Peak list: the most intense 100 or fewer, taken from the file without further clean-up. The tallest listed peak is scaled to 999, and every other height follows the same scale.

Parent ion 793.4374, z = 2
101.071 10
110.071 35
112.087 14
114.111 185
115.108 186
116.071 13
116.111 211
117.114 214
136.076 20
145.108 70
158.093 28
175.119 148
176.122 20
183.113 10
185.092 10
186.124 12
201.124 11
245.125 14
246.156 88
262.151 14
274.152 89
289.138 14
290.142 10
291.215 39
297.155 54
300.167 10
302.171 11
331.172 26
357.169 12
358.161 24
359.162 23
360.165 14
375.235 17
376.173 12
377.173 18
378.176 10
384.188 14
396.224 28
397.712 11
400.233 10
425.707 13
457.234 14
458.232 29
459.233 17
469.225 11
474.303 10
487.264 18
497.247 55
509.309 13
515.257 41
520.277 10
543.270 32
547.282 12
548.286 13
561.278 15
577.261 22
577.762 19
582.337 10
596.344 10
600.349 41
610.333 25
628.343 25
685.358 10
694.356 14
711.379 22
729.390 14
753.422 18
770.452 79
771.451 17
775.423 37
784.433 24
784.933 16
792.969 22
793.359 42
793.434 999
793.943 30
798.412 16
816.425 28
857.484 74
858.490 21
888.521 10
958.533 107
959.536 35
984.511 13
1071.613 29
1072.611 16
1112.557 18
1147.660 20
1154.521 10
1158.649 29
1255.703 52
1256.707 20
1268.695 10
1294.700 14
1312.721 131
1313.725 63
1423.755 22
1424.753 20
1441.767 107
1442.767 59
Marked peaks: immonium Q 101.071, immonium R-NH3 112.087, reporter 114.111, reporter 115.108, reporter 116.111, reporter 117.114, intact tag 145.108, y1-NH3+ 158.093, y1+ 175.119, y1+ iso1 176.122, internal SL-H2O 183.113, internal PS 185.092, internal SL 201.124, y2-NH3+ 245.125, a1+ 246.156, y2+ 262.151, b1+ 274.152, internal PAQ 297.155, internal SLT 302.171, b2+ 331.172, y3+ 375.235, internal SPAQ 384.188, internal PAQV 396.224, a3+ 400.233, y4+ 474.303, a4+ 487.264, b4-H2O+ 497.247, internal PAQVL 509.309, b4+ 515.257, internal PAQVLS 596.344, a5+ 600.349, b5-H2O+ 610.333, b5+ 628.343, b6-H2O+ 711.379, b6+ 729.390, y7-NH3+ 753.422, y7+ 770.452, y7+ iso1 771.451, precursor-H2O++ 784.433, precursor-H2O++ iso1 784.933, precursor++ 793.434, precursor++ iso1 793.943, b7-H2O+ 798.412, b7+ 816.425, y8+ 857.484, y8+ iso1 858.490, y9+ 958.533, y9+ iso1 959.536, b9+ 984.511, y10+ 1071.613, y10+ iso1 1072.611, y11+ 1158.649, y12+ 1255.703, y12+ iso1 1256.707, y13-H2O+ 1294.700, y13+ 1312.721, y13+ iso1 1313.725
Top hit: [iTRAQ4plex]-EGPSLTSPAQVLSR [99%]
Modified residues: an iTRAQ 4-plex tag on the N-terminus; Error: +0.6 ppm; Bond coverage: 12 of 13; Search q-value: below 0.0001; Taxon: Mus musculus

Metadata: In terms of species, the sample is from Mus musculus. Experimental condition: material: sperm; itraq mix: Cmtm4 knockout and wild type. Protease used: trypsin. The mass spectrometer was Q Exactive.